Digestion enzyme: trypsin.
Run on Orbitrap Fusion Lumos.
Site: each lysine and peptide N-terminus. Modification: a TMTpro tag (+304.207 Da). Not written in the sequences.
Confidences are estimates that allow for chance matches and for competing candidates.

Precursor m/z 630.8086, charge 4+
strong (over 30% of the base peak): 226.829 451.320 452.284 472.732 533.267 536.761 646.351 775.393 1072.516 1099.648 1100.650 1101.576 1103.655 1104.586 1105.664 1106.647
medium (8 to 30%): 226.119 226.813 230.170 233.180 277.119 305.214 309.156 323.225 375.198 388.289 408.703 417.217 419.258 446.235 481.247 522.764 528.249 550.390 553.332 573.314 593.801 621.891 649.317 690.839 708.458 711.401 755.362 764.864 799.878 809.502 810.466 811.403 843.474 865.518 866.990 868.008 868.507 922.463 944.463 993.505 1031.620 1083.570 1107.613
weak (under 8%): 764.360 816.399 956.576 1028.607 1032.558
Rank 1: MHENQQPQTEAFELSAAER (confidence 99%)
Modified residues: only the fixed ones; Molecular formula: C100[13C]7H167N29[15N]2O37S; Error: +0.7 ppm; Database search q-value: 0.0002; Measured neutral mass: 2519.205 Da
Fragment assignments: y3 375.198, y4 446.235, y5 533.267, y6 646.351, y7 775.393, y8 922.463, y9 993.505, b2 573.314, b4 816.399, b4^2 408.703, b5 944.463, b5^2 472.732, b6 1072.516, b6^2 536.761, b8^2 649.317, b10^2 764.360, b11^2 799.878, b6-17^2 528.249, b9-18^2 690.839, b10-18^2 755.362, tag ion 305.214, b10^2 isotope 764.864